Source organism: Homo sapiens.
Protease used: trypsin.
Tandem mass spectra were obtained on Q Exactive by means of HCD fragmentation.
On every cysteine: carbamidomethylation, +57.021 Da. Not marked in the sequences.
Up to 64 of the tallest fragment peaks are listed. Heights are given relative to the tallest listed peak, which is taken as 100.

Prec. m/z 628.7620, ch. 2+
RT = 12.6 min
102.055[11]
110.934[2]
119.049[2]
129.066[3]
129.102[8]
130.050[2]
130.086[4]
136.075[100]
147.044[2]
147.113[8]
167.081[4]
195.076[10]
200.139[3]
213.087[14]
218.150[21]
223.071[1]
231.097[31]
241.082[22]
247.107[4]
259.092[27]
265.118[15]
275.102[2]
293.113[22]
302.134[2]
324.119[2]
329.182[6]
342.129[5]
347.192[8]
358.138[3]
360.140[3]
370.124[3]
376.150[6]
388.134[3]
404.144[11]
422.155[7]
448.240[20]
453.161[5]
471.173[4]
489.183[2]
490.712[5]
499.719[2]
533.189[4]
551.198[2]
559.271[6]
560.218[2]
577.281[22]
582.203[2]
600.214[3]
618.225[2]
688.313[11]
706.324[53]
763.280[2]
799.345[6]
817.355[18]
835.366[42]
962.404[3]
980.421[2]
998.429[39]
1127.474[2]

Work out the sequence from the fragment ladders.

From precursor m/z 628.7620 and charge 2+, the neutral mass comes to 1255.509 Da.

Start at 19.018 (water plus a proton) and follow the y series from the C-terminus:
y1 147.113: +128.095 = K
y2 218.150: +71.037 = A
y3 347.192: +129.042 = E
y4 448.240: +101.048 = T
y5 577.281: +129.041 = E
y6 706.324: +129.043 = E
y7 835.366: +129.042 = E
y8 998.429: +163.063 = Y
y9 1127.474: +129.045 = maybe E
Interval from the last y ion to the full peptide (MH+): 129.04 = E

b ladder as read from the N-terminus, with a proton (1.007) as the base:
b2 259.092: +258.085 = maybe E + E
b3 422.155: +163.063 = Y
b4 551.198: +129.043 = E

So far the sequence reads E[129.045 Da]YEEETEAK, with masses in place of the unread parts.

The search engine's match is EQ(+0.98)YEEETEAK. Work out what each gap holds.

129.045 Da is Q(+0.98), whose residues add up to 129.043.
Peptide mass: 1255.509 Da (calculated).

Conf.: 99%
Peak identities:
102.055	a1
129.102	y1-H2O
130.086	y1-NH3
136.075	immonium Y
147.113	y1
200.139	y2-H2O
218.150	y2
231.097	a2
241.082	b2-H2O
259.092	b2
265.118	int. Q(+0.98)Y-CO
293.113	int. Q(+0.98)Y
302.134	int. TEA
329.182	y3-H2O
342.129	int. EET-H2O
347.192	y3
360.140	int. EET
370.124	int. EEE-H2O
388.134	int. EEE
404.144	b3-H2O
422.155	b3
448.240	y4
489.183	int. EEET
490.712	y8-H2O++
499.719	y8++
533.189	b4-H2O
551.198	b4
559.271	y5-H2O
577.281	y5
688.313	y6-H2O
706.324	y6
817.355	y7-H2O
835.366	y7
980.421	y8-H2O
998.429	y8
1127.474	y9